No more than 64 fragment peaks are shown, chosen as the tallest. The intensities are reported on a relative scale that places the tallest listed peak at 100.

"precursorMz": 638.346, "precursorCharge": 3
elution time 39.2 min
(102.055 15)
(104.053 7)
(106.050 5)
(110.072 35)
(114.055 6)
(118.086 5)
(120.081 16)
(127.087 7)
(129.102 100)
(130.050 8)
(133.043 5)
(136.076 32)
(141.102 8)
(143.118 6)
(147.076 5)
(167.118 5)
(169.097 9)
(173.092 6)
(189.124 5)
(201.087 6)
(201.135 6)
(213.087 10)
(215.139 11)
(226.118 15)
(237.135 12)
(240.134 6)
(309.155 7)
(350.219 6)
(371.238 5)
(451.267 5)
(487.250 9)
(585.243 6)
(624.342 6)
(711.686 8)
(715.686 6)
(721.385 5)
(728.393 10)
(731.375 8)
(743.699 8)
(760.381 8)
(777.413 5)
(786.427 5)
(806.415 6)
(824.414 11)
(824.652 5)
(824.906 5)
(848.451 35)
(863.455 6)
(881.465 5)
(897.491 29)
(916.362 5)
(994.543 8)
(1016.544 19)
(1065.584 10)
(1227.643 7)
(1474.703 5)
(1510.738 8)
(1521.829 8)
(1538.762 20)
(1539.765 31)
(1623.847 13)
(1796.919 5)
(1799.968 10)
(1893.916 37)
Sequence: (ac)-ASGNARIGKPAPDFKATAV (good, 90%)
Elemental formula: C84H137N25O26
Matched intensity: 21%
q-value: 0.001
From protein: Peroxiredoxin-2 (PRDX2, P32119)
Location: 2-20
Organism: Homo sapiens
Order not shown by the fragments: G3-K9, P12-T17
Fragment matches: b1 at 114.055; y1 at 118.086; imm(F) at 120.081; a2 at 173.092; y2 at 189.124; b2 at 201.087; y8 at 848.451; b9 at 897.491; b10 at 994.543; y10 at 1016.544; b11 at 1065.584; y18 at 1799.968

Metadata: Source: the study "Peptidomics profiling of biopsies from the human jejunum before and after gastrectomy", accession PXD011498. The sample analysed here came from Homo sapiens. Conditions of this sample: material: jejunum biopsy tissue; extract: peptides, guanidine HCl homogenate, acetonitrile precipitation, HLB solid phase extraction, reduced and alkylated. No protease digestion was performed before the peptides were measured. Run on Q Exactive.